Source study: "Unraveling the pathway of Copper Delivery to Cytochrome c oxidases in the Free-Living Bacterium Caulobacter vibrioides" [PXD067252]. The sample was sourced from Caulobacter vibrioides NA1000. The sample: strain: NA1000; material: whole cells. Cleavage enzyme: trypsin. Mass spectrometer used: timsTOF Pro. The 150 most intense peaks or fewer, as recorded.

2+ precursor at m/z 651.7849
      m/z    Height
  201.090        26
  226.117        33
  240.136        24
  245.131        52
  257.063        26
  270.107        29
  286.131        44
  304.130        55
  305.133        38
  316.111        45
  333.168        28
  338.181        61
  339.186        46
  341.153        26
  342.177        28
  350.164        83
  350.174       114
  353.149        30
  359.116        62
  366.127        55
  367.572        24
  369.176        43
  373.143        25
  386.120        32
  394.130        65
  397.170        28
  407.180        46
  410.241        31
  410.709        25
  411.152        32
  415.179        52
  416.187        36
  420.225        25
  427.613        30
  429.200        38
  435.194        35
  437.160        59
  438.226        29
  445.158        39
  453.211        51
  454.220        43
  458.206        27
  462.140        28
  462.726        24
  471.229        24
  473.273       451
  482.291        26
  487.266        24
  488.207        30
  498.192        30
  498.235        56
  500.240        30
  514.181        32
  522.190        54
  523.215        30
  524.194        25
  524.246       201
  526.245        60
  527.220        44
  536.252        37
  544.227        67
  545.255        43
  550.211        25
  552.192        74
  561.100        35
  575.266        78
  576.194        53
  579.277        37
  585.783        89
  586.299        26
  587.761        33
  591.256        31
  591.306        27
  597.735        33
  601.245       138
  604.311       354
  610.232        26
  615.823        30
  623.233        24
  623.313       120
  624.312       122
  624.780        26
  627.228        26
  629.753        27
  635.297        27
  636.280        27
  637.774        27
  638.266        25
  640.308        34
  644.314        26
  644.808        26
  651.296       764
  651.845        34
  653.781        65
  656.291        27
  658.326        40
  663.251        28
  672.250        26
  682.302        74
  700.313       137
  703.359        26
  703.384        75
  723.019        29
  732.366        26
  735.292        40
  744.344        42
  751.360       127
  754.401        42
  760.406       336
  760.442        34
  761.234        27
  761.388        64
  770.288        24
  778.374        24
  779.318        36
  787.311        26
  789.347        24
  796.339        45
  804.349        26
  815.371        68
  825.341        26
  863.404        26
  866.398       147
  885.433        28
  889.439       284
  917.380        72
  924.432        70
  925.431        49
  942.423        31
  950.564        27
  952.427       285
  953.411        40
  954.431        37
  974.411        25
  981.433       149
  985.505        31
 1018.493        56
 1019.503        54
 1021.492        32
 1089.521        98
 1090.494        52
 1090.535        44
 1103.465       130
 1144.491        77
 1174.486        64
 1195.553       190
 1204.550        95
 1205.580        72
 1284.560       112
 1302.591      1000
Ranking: {"ASYDDQVADYR": 0.90}
PTMs: none | Monoisotopic mass: 1301.5524 Da | Error: +2.2 ppm | Intensity explained: 10% | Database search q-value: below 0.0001
Fragment ions: 338.181 y2 +YR | 453.211 y3 +D | 524.246 y4 +A | 623.313 y5 +V | 866.398 y7 +DQ | 981.433 y8 +D | 1144.491 y9 +Y | 437.160 b4 | 552.192 b5 +D | 779.318 b7 +QV | 435.194 y3-H2O | 304.130 b3-H2O | 524.194 a5